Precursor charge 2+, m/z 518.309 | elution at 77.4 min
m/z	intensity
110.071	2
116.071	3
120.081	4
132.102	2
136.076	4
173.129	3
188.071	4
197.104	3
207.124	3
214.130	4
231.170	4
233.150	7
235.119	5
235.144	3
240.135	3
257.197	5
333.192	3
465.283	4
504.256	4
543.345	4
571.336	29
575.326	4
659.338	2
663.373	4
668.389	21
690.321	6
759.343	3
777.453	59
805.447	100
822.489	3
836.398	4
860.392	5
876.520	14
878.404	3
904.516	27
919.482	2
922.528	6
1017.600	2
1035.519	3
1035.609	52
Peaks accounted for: 110.071 -> imm. H, 120.081 -> imm. F, 132.102 -> y1, 197.104 -> b2-17, 207.124 -> internal PH-28, 214.130 -> b2, 231.170 -> y2, 235.119 -> internal PH, 465.283 -> y4, 571.336 -> b5, 668.389 -> b6, 777.453 -> a7, 805.447 -> b7, 822.489 -> y7, 876.520 -> a8, 904.516 -> b8, 1035.609 -> prec
First choice: GRPLFPHVL (99%)
Modifications: none
Calculated mass: 1034.6025 Da
Share of listed intensity explained: 79%
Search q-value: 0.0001
Neutral mass: 1034.603 Da

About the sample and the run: Biological source: Homo sapiens. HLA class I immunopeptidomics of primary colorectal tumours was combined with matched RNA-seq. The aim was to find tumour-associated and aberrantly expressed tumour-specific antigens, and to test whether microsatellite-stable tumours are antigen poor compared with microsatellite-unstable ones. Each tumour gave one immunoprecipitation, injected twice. Recorded for this sample: material: primary tumor tissue (colon); clinical group: colorectal adenocarcinoma; extract: HLA class I peptides (W6/32 immunoprecipitation). Digestion protocol: none (no protease). The mass spectrometer used for acquisition was Orbitrap Ascend.